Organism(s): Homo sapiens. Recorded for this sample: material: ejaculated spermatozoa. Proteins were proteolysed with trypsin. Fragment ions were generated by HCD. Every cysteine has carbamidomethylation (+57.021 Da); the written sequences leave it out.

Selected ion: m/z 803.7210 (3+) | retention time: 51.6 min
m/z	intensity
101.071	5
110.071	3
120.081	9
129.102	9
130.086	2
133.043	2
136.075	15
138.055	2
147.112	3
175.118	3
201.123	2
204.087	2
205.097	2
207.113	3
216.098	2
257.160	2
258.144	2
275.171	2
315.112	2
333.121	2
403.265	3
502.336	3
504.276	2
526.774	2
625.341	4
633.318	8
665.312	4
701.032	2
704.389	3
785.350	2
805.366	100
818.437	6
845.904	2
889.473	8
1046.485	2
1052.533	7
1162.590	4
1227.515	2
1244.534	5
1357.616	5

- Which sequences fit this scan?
  FGINTWHDESGIYANSDVKQK
How sure: 0.99

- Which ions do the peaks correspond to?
  147.112 (y1+ +K), 275.171 (y2+ +Q), 403.265 (y3+ +K), 502.336 (y4+ +V), 704.389 (y6+ +SD), 818.437 (y7+ +N), 889.473 (y8+ +A), 1052.533 (y9+ +Y), 526.774 (y9++), 845.904 (y15++), 1046.485 (y18++ +NTW), 205.097 (b2+ +FG), 1244.534 (b11+), 1357.616 (b12+ +I), 129.102 (y1-H2O+), 130.086 (y1-NH3+), 257.160 (y2-H2O+), 258.144 (y2-NH3+), 1227.515 (b11-NH3+), 101.071 (imm(Q)), 110.071 (imm(H)), 120.081 (imm(F)), 136.075 (imm(Y))

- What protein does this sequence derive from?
  Cilia- and flagella-associated protein 95 (CFAP95, Q5VTT2), residues 197 to 217.

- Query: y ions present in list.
  y1, y2, y3, y4, y6, y7, y8, y9, y15 and y18.